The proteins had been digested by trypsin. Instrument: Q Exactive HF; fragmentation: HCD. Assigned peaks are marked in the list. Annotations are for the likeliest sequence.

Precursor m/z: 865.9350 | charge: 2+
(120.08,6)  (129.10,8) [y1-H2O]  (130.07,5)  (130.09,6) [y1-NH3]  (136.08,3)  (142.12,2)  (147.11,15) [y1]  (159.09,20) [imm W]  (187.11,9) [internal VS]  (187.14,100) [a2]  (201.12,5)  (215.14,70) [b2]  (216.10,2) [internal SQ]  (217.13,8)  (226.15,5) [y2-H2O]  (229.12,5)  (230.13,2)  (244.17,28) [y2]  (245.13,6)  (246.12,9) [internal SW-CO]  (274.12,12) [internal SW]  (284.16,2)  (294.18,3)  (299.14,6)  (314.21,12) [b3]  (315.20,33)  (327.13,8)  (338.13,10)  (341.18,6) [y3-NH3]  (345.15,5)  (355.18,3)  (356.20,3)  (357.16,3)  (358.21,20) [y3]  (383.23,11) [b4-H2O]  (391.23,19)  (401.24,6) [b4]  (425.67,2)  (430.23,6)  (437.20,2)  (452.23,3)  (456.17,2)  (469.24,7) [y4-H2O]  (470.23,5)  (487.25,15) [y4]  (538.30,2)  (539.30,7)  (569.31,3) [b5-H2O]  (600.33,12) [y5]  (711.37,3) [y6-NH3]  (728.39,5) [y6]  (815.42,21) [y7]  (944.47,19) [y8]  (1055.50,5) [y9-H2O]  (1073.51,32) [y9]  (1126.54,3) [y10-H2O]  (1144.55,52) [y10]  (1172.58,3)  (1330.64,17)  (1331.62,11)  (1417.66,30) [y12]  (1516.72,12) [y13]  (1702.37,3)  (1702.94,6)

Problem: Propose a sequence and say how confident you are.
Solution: TIVSWAEESQIENPK [0.99]

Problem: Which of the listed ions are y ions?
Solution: y1, y2, y3, y4, y5, y6, y7, y8, y9, y10, y12 and y13.